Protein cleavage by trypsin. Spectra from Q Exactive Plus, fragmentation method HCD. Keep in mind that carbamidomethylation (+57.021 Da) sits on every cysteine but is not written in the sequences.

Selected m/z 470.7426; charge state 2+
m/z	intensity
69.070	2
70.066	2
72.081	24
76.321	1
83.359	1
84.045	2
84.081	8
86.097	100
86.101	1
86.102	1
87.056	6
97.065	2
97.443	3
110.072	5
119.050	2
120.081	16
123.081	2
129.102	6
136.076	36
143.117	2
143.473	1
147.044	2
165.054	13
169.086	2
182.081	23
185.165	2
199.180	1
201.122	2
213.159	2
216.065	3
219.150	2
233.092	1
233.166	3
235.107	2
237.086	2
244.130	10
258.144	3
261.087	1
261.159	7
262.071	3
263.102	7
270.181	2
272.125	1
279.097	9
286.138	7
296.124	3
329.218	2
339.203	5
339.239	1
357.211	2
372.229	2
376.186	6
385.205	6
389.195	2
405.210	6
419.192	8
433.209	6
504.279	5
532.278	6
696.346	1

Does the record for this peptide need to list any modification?
Negative.

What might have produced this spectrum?
1) VGIDFLNY	high

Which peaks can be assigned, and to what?
y1 at 182.081 | y2 at 296.124 | b3 at 270.181 | b4 at 385.205 | b5 at 532.278 | y2-17 at 279.097 | a2 at 129.102 | a4 at 357.211 | a5 at 504.279 | internal FL-28 at 233.166 | internal DF-28 at 235.107 | internal FL at 261.159 | internal DF at 263.102 | internal GID at 286.138 | internal IDF at 376.186 | internal GIDF at 433.209 | imm V at 72.081 | imm L/I at 86.097 | imm N at 87.056 | imm F at 120.081 | imm Y at 136.076

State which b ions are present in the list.
b3, b4 and b5.

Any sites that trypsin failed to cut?
None present.

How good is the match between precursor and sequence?
theoretical_mz=470.7424; error=+0.5 ppm.